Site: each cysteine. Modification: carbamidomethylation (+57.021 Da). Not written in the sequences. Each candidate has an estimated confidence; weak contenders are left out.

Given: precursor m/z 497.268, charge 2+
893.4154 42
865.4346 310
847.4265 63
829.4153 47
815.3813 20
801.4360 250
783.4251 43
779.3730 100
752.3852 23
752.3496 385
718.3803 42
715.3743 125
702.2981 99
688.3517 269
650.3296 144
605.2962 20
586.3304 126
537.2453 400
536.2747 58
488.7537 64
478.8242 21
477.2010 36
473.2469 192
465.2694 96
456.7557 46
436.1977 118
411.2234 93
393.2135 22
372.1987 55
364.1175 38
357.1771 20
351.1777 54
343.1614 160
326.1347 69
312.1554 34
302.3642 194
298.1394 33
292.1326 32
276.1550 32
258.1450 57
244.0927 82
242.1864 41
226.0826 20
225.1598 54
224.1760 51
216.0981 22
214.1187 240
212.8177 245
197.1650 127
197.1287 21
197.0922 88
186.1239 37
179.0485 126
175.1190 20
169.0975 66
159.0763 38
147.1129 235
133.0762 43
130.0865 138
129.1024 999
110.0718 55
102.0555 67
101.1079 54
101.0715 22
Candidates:
* KLSEM[Oxidation]LEK [99%]
Modified residues: oxidation on M5; Formula: C42H76N10O15S; Theoretical neutral mass: 992.5212 Da; Explained intensity: 51%; Backbone bonds with an ion: 6 of 7; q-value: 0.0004; Residues the ladder does not order: S3-E4
Labelled peaks: 147.1129 y1 +K, 276.1550 y2 +E, 536.2747 y4 +M[Oxidation]L, 752.3496 y6 +SE, 865.4346 y7 +L, 242.1864 b2 +KL, 605.2962 b5 +SEM[Oxidation], 718.3803 b6 +L, 847.4265 b7 +E, 129.1024 y1-H2O, 130.0865 y1-NH3, 258.1450 y2-H2O, 688.3517 y6-CH4SO, 801.4360 y7-CH4SO, 224.1760 b2-H2O, 225.1598 b2-NH3, 351.1777 b6-NH3++, 783.4251 b7-CH4SO, 829.4153 b7-H2O, 101.1079 a1, 465.2694 precursor-CH4SO++, 488.7537 precursor-NH3++, 364.1175 SEM[Oxidation] internal, 477.2010 LSEM[Oxidation] internal, 102.0555 imm E

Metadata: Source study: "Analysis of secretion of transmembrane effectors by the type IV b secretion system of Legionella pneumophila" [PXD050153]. Source species: Legionella pneumophila. For digestion, trypsin was used. The instrument in this experiment was Q Exactive; ions were fragmented by HCD.